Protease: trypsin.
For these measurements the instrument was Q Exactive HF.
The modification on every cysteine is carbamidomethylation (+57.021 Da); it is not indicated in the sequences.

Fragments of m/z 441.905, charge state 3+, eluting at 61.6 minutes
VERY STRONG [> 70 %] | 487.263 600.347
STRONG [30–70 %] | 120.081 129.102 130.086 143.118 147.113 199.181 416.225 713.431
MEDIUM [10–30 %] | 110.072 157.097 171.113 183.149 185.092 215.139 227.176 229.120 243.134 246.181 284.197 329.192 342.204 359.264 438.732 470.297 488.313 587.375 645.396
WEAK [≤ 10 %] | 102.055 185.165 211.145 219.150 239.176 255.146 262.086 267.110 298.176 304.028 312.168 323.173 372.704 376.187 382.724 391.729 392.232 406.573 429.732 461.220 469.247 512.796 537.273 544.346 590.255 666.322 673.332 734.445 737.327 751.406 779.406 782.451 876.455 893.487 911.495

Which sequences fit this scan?
M(+15.99)NKAEFVELVK (near certain)

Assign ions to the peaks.
147.11: y1, 120.08: F immonium, 130.09: y1-NH3, 129.10: y1-H2O, 246.18: y2, 488.31: y4, 587.38: y5, 359.26: y3, 342.20: int(VEL), 470.30: y4-H2O, 590.26: b5, 376.19: int(EFV), 461.22: b4, 102.06: E immonium, 737.33: b6, 734.45: y6, 262.09: b2, 673.33: b6-CH4SO
Probably mixed in: SPLLEHTANLVK, 3+, precursor 441.25. Ions: 185.09: b2, 298.18: b3, 544.35: y5, 645.40: y6, 782.45: y7, 911.50: y8